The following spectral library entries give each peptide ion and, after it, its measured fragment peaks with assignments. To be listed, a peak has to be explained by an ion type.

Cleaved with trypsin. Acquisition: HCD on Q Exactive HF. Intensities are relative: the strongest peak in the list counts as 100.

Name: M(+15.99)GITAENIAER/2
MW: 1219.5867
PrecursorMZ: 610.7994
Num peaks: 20
141.066 9 b2-CH4SO
175.119 18 y1
177.069 12 a2
205.064 39 b2
215.139 3 int. IT
254.150 19 b3-CH4SO
290.153 14 a3
318.148 47 b3
355.196 3 b4-CH4SO
375.198 10 y3
401.187 5 b4-H2O
488.280 3 y4
578.804 7 p-CH4SO²⁺
602.326 13 y5
731.368 18 y6
802.404 32 y7
885.442 4 y8-H2O
903.452 100 y8
1016.539 8 y9
1073.557 10 y10
Estimated confidence: 99%

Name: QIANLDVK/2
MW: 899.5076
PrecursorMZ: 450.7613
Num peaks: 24
101.071 16 a1
129.103 71 y1-H2O
130.087 51 y1-NH3
147.113 100 y1
214.155 46 a2
224.140 22 b2-H2O
225.124 9 b2-NH3
228.171 12 y2-H2O
246.182 97 y2
295.177 9 b3-H2O
296.162 9 b3-NH3
299.172 11 int. IAN
343.162 8 int. NLD
361.208 22 y3
409.220 18 b4-H2O
414.198 17 int. ANLD
441.758 15 p-H2O²⁺
442.261 16 p-H2O²⁺+i
474.293 17 y4
571.304 8 y5-NH3
588.336 20 y5
637.331 62 b6-H2O
642.352 7 y6-NH3
659.373 55 y6
Estimated confidence: 99%